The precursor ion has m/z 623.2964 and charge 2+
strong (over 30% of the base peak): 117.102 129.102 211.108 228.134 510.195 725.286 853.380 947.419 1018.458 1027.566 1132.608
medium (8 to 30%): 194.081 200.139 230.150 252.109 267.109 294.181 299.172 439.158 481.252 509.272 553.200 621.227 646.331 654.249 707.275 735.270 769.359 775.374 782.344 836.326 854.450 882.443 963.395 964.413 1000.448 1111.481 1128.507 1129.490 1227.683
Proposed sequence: VQAGDEHNTKF [99%]
Mods: none; Calculated mass: 1244.5786 Da; Matched intensity: 47%; Backbone bonds with an ion: 6 of 10; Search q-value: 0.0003; Protein: Pre-rRNA-processing protein pro-1 (pro-1, Q22006); Residues: 272-282; Organism: Caenorhabditis elegans; Measured neutral mass: 1244.578 Da
Assigned peaks: y9 = 1018.458; b2 = 228.134; b2-NH3 = 211.108; y8 = 947.419; y5 = 646.331; y10-H2O = 1128.507; y4 = 509.272; y2 = 294.181; y6 = 775.374; int. HN = 252.109; y10-NH3 = 1129.490; y9-H2O = 1000.448; b3 = 299.172; a2 = 200.139; int. EH = 267.109; int. TK = 230.150; int. GDEH = 439.158; int. HNTK = 481.252

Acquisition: Organism: Caenorhabditis elegans. Experimental condition: strain: syp-4::ha(ie29); gfp::cosa-1(meIs8); genotype: HA-tagged SYP-4, GFP-tagged COSA-1; material: meiotic nuclei from germline; time: young adult (48 hours after L1); medium: peptone-enriched nematode growth medium with E. coli OP50; treatment: bait: anti-HA antibody (SYP-4::HA); extract: anti-HA immunoprecipitation, in-gel digestion. The sample was digested using chymotrypsin.